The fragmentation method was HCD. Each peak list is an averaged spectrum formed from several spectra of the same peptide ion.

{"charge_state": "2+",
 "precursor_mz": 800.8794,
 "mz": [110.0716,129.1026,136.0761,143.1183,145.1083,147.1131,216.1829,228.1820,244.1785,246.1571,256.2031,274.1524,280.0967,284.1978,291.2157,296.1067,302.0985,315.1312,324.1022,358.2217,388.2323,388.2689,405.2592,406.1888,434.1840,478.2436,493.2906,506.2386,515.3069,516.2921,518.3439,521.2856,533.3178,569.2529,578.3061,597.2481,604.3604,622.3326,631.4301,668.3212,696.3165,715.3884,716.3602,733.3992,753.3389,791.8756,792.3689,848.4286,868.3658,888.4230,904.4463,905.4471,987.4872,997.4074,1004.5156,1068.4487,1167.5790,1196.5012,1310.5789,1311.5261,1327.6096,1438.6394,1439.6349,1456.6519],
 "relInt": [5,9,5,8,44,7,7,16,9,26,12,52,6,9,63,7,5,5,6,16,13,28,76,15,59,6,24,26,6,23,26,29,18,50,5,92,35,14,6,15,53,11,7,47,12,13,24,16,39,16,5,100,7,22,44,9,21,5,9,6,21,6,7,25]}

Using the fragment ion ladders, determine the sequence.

The precursor m/z of 800.8794 at charge 2+ translates to a neutral mass of 1599.744 Da.

Reading from the C-terminal end, the y series starts at water plus a proton (19.018):
y1 291.2157: +272.1979 = K(+144.10)
y2 405.2592: +114.0435 = N
y3 533.3178: +128.0586 = Q
y4 604.3604: +71.0426 = A
y5 733.3992: +129.0388 = E
y6 848.4286: +115.0294 = D
y7 905.4471: +57.0185 = G
y8 1004.5156: +99.0685 = V
y9 1167.5790: +163.0634 = Y
y 1327.6096: +160.0306 = a gap that could be C + G
Mass difference, last y ion to MH+: 273.14 = E with the terminal +144.10

Start at 1.007 (a proton) and follow the b series from the N-terminus:
b1 274.1524: +273.1451 = E with the terminal +144.10
b 434.1840: +160.0316 = a gap that could be C + G
b 597.2481: +163.0641 = Y
b 696.3165: +99.0684 = V
b 753.3389: +57.0224 = G
b 868.3658: +115.0269 = D
b 997.4074: +129.0416 = E
b 1068.4487: +71.0413 = A
b 1196.5012: +128.0525 = Q
Subtracting water and the last b ion from MH+: 386.24 = a gap that could be K(+144.10) + N

Partial sequence: [+144.1021]-E[160.0316]YVGDEAQNK[+144.1021].

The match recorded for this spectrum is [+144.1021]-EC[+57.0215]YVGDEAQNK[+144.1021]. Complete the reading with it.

C[+57.0215] accounts for the 160.0316 gap (calc. 160.031).
Peptide mass: 1599.744 Da (calculated).

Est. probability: 0.99
Explained peaks: 136.0761 -> Imm-Y, 145.1083 -> tag ion, 246.1571 -> a(1)+, 274.1524 -> b(1)+, 291.2157 -> y(1)+, 296.1067 -> int. C[+57.0215]Y-CO, 302.0985 -> int. GDE, 324.1022 -> int. C[+57.0215]Y, 388.2323 -> y(2)-NH3+, 405.2592 -> y(2)+, 406.1888 -> a(2)+, 434.1840 -> b(2)+, 515.3069 -> y(3)-H2O+, 516.2921 -> y(3)-NH3+, 533.3178 -> y(3)+, 569.2529 -> a(3)+, 597.2481 -> b(3)+, 604.3604 -> y(4)+, 668.3212 -> a(4)+, 696.3165 -> b(4)+, 715.3884 -> y(5)-H2O+, 733.3992 -> y(5)+, 753.3389 -> b(5)+, 791.8756 -> precursor-H2O++, 792.3689 -> precursor-NH3++, 848.4286 -> y(6)+, 868.3658 -> b(6)+, 888.4230 -> y(7)-NH3+, 905.4471 -> y(7)+, 987.4872 -> y(8)-NH3+, 997.4074 -> b(7)+, 1004.5156 -> y(8)+, 1068.4487 -> b(8)+, 1167.5790 -> y(9)+, 1196.5012 -> b(9)+, 1327.6096 -> y(10)+